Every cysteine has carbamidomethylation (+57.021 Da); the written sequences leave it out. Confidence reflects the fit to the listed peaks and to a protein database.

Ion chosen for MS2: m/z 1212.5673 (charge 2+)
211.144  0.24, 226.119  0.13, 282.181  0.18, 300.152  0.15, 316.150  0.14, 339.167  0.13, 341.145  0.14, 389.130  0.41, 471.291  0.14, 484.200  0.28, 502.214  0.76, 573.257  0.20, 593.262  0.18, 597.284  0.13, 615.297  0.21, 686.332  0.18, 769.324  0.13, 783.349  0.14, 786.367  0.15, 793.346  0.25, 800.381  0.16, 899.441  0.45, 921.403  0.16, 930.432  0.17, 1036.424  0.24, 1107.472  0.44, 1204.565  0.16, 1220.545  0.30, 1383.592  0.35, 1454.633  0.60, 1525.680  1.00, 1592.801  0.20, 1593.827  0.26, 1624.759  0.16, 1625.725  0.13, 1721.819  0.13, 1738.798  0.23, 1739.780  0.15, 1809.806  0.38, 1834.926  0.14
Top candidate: LSDADIANVAAYIADQAENNKW(+31.99)
Match probability: 85%
PTMs: dioxidation on W22 | Elemental formula: C104H158N28O39 | Monoisotopic mass: 2423.1241 Da | Mass error: -1.7 ppm | Intensity explained: 74% | Backbone bonds with an ion: 14 of 21 | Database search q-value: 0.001 | Protein match: Cytochrome c6 (petJ, O30881) | Protein positions: 96-117 | Observed mass: 2423.120 Da
Ions assigned: [(593.26, "y4"), (793.35, "y6"), (921.40, "y7"), (1036.42, "y8"), (1107.47, "y9"), (1220.55, "y10"), (1383.59, "y11"), (1454.63, "y12"), (1525.68, "y13"), (1624.76, "y14"), (1738.80, "y15"), (1809.81, "y16"), (316.15, "b3"), (502.21, "b5"), (615.30, "b6"), (686.33, "b7"), (800.38, "b8"), (899.44, "b9"), (1204.57, "b12"), (484.20, "b5-H2O"), (597.28, "b6-H2O"), (783.35, "b8-NH3"), (300.15, "internal ADI"), (389.13, "internal SDAD")]

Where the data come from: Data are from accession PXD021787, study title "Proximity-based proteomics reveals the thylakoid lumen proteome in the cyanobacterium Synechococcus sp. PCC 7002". Species in the dataset: Synechococcus sp. and Picosynechococcus sp. PCC 7002. Experimental condition: strain: PCC 7002; material: cells; medium: A+ medium, 37 °C, continuous light; treatment: biotin-phenol 2.5 mM 30 min then H2O2 10 mM 1 min (APEX2 labelling); extract: streptavidin enrichment of biotinylated proteins, on-bead trypsin digest. Digestion protease: trypsin. Spectra from Q Exactive HF-X. Processing: isotope clusters collapsed and converted to charge 1; other peaks left as measured.